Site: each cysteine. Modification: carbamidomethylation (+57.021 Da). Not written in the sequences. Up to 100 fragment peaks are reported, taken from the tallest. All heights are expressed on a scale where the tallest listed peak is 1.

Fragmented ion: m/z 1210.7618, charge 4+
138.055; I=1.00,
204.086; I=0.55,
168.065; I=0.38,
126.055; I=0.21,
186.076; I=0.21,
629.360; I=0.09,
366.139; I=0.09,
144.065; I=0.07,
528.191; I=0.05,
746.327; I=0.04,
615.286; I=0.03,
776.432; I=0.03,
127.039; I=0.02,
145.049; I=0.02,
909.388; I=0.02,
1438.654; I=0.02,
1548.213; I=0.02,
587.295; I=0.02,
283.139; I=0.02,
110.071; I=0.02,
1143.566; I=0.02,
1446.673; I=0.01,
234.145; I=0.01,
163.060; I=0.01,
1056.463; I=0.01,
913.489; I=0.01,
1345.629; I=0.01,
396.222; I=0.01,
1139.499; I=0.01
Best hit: YSVQHMYFTYN[+1946.6873]LSDTEHFPNAISK selected as M+1 [0.90]
Mods: an N-glycan of composition HexNAc4Hex7 on N11; Chemical formula: C206H308N36O95S; Matched intensity: 90%; Cleavages seen: 10 of 23; Taxon: Mus musculus; Measured neutral mass: 4839.018 Da (M+1 peak)
Peak identities:
HexNAc fragment oxonium	138.055
HexNAc oxonium	204.086
HexNAc-2H2O oxonium	168.065
HexNAc-H2O oxonium	186.076
y6	629.360
HexHexNAc oxonium	366.139
HexNAc fragment oxonium	144.065
Hex2HexNAc oxonium	528.191
b6	746.327
b5	615.286
y7	776.432
b7	909.388
Y1^2+	1548.213
a5	587.295
internal PNA	283.139
imm. H	110.071
y10	1143.566
Y0^2+	1446.673
y2	234.145
b8	1056.463
y8	913.489
y12	1345.629
internal PNAI	396.222
b9-H2O	1139.499

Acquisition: Sample source (organism): Mus musculus. Experimental condition: material: pancreas. Digestion protease: trypsin. Mass spectrometer: LTQ Orbitrap Velos.